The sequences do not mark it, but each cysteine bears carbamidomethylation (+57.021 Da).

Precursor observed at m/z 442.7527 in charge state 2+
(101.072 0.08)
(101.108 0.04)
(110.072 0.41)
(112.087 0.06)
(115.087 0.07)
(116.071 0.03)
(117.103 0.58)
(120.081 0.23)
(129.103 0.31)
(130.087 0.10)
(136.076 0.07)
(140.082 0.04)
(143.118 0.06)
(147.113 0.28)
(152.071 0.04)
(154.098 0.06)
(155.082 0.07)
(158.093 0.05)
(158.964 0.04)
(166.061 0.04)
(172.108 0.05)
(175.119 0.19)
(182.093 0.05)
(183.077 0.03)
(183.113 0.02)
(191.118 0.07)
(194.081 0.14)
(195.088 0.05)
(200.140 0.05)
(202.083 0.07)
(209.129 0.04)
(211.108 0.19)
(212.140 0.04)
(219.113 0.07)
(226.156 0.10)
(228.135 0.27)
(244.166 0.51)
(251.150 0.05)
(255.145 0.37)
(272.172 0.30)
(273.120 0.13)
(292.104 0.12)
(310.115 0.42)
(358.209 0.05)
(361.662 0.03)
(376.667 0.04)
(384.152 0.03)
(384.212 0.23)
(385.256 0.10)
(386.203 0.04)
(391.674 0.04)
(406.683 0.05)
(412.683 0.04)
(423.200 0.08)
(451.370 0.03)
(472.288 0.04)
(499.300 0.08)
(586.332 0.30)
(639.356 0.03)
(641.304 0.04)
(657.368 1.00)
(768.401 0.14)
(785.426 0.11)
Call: VQASNLPR (confident, 99%)
Chemical formula: C37H65N13O12 | Theoretical neutral mass: 883.4876 Da | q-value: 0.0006 | Measured neutral mass: 883.491 Da | Order taken from the database: none
Peak identities: y1 175.119; y2 272.172; y3 385.256; y4 499.300; y5 586.332; y6 657.368; y7 785.426; b2 228.135; b4 386.203; y1-NH3 158.093; y2-NH3 255.145; y6-H2O 639.356; y7-NH3 768.401; y7-H2O++ 384.212; b2-NH3 211.108; a2 200.140; a4 358.209; internal-SN 202.083; internal-ASN 273.120; Q immonium 101.072; R-NH3 immonium 112.087

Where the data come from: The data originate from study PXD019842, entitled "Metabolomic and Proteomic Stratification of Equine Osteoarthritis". Biological source: Equus caballus. Experimental condition: material: synovial fluid; extract: native (no depletion). The digesting enzyme was trypsin. These spectra were measured on Q Exactive.